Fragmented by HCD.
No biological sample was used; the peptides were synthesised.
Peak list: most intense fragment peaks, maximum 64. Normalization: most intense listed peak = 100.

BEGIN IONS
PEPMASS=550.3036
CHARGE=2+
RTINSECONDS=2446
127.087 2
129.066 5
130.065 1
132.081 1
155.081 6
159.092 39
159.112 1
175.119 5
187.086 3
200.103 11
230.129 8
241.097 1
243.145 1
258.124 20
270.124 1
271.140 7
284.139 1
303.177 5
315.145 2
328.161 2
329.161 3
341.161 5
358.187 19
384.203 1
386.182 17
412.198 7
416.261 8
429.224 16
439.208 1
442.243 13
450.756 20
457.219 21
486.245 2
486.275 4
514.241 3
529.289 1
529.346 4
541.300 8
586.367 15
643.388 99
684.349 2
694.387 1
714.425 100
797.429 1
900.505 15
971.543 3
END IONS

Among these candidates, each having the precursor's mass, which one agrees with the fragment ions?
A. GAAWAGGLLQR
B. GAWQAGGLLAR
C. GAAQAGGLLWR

The answer is GAAWAGGLLQR, option A.

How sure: 99%
Explained peaks: 175.119 is y1 +R, 303.177 is y2 +Q, 416.261 is y3 +L, 529.346 is y4 +L, 586.367 is y5 +G, 643.388 is y6 +G, 714.425 is y7 +A, 900.505 is y8 +W, 450.756 is y8^2, 971.543 is y9 +A, 486.275 is y9^2, 129.066 is b2 +GA, 200.103 is b3 +A, 386.182 is b4 +W, 457.219 is b5 +A, 514.241 is b6 +G, 684.349 is b8 +GL, 797.429 is b9 +L, 442.243 is y8-NH3^2, 439.208 is b5-H2O, 358.187 is a4, 429.224 is a5, 486.245 is a6, 541.300 is prec-H2O^2, 230.129 is int. AW-CO, 258.124 is int. AW, 315.145 is int. WAG, 329.161 is int. AAW, 159.092 is immonium W